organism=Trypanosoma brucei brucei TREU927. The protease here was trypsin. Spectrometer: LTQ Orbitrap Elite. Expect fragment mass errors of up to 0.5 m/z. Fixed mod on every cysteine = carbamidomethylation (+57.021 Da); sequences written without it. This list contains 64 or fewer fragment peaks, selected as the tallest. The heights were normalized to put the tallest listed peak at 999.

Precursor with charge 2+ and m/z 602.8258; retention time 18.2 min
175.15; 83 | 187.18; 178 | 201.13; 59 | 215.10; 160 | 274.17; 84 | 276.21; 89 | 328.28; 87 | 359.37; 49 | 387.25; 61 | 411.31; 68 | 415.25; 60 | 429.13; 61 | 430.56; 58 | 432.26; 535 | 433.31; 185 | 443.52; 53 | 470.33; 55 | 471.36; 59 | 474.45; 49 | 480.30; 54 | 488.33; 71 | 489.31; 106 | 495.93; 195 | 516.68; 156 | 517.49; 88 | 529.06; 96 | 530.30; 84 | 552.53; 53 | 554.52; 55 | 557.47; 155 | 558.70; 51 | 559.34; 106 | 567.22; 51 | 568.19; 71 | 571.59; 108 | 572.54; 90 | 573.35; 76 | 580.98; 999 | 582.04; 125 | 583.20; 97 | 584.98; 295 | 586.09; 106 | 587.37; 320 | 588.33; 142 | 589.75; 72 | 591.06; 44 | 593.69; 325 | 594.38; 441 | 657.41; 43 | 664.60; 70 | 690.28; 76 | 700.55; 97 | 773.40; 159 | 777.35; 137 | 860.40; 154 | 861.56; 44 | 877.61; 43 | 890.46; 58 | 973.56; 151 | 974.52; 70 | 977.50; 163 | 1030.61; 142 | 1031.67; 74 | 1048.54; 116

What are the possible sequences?
TLLCLGDTRR
Confidence in the match: 99%
Not ruled out: none

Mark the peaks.
y1 (175.15) | y3 (432.26) | y6++ (359.37) | y7 (877.61) | y8++ (495.93) | y9++ (552.53) | b2 (215.10) | b3 (328.28) | b4 (488.33) | b7 (773.40) | b9 (1030.61) | y3-NH3 (415.25) | y5-NH3 (587.37) | y7-NH3 (860.40) | y8-NH3 (973.56) | b4-H2O (470.33) | a2 (187.18) | precursor-H2O++ (593.69) | y3 iso1 (433.31) | y5-NH3 iso1 (588.33) | y7-NH3 iso1 (861.56) | y8-NH3 iso1 (974.52) | b9 iso1 (1031.67)